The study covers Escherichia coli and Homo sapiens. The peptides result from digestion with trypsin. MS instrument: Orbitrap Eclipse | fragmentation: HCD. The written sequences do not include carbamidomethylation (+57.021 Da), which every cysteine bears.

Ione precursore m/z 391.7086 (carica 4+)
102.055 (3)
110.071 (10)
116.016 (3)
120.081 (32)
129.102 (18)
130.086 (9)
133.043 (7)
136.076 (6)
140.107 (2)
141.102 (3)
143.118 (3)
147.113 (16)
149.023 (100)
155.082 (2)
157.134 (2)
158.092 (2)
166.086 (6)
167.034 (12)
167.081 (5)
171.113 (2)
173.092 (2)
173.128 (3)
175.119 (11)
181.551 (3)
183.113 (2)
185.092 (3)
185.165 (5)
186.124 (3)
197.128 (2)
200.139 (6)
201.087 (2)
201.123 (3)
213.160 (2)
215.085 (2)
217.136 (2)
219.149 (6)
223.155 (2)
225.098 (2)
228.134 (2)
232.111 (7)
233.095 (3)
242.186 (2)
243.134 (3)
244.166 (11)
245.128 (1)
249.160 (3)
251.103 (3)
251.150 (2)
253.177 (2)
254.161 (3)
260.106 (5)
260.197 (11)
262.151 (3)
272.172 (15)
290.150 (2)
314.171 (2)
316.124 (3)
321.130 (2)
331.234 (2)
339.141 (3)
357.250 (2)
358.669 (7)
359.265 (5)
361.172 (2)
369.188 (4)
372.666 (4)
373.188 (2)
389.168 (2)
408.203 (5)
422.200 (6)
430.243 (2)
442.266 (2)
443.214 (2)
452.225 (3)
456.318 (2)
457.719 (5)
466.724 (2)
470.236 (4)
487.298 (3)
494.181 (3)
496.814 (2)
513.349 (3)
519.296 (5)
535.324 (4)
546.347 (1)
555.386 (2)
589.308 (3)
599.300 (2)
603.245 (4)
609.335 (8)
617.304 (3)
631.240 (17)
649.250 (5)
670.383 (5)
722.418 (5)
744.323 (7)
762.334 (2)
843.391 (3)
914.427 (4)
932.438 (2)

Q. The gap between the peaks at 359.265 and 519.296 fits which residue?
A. Observed 160.031, residue mass 160.031, matched to cysteine (C) with carbamidomethylation.

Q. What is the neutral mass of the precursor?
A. Neutral mass = 4 × (m/z − 1.00728) = 1562.805 Da.

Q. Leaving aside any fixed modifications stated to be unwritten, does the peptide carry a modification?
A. No, there is none to report.

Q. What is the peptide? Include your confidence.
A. EMGGHHIVALCVLK
Estimated probability: 99%
Other contenders: none

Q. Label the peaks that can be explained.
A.
147.113: y1
260.197: y2
359.265: y3
519.296: y4
649.250: b6
762.334: b7
932.438: b9
466.724: b9++
129.102: y1-H2O
130.086: y1-NH3
242.186: y2-H2O
494.181: b5-H2O
631.240: b6-H2O
316.124: b6-H2O++
744.323: b7-H2O
372.666: b7-H2O++
843.391: b8-H2O
422.200: b8-H2O++
914.427: b9-H2O
457.719: b9-H2O++
102.055: a1
233.095: a2
373.188: LCV internal
389.168: GGHH internal
110.071: Imm-H
133.043: Imm-C(cam)

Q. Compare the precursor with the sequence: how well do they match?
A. The m/z calculates to 391.7088, so the error is -0.5 ppm.

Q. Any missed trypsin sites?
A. None present.